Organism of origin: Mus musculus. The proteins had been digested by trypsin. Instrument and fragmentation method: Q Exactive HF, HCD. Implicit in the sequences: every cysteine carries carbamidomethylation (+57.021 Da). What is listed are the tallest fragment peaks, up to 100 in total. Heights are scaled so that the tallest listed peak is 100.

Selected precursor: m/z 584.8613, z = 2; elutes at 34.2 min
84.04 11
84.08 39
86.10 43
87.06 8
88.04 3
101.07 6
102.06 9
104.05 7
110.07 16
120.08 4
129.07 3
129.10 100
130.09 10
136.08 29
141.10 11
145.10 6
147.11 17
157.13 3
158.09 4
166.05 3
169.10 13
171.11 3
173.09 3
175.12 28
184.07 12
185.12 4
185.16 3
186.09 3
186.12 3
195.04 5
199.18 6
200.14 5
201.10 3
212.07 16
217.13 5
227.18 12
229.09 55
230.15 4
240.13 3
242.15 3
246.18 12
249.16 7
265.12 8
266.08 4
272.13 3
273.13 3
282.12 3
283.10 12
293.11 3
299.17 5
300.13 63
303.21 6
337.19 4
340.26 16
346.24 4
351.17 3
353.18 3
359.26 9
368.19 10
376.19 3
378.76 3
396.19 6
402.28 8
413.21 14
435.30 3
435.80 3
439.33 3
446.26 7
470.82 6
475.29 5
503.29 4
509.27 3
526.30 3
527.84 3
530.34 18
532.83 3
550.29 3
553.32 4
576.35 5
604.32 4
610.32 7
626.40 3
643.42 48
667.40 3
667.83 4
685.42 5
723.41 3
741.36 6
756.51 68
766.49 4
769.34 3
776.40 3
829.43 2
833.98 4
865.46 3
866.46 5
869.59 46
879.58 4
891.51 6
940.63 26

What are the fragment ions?
| m/z | ion |
|---|---|
| 84.04 | Imm-Q-NH3 |
| 84.08 | Imm-K-NH3 |
| 86.10 | Imm-L/I |
| 87.06 | a1 |
| 101.07 | Imm-Q |
| 158.09 | y1-NH3 |
| 175.12 | y1 |
| 186.09 | int(NA) |
| 199.18 | int(LL-CO) |
| 201.10 | a2 |
| 212.07 | b2-NH3 |
| 227.18 | int(LL) |
| 229.09 | b2 |
| 242.15 | int(LQ) |
| 272.13 | a3 |
| 282.12 | b3-H2O |
| 283.10 | b3-NH3 |
| 299.17 | int(NAL) |
| 300.13 | b3 |
| 303.21 | y2 |
| 340.26 | int(LLL) |
| 378.76 | y6++ |
| 396.19 | b4-NH3 |
| 402.28 | y3 |
| 413.21 | b4 |
| 435.30 | y7++ |
| 435.80 | y7++ isotope |
| 470.82 | y8++ |
| 509.27 | b5-NH3 |
| 526.30 | b5 |
| 527.84 | y9++ |
| 530.34 | y4 |
| 576.35 | p-NH3++ |
| 626.40 | y5-NH3 |
| 643.42 | y5 |
| 756.51 | y6 |
| 869.59 | y7 |
| 940.63 | y8 |

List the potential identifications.
NNALLLQVKR
Reliability: firm

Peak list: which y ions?
y1, y2, y3, y4, y5, y6, y7, y8 and y9.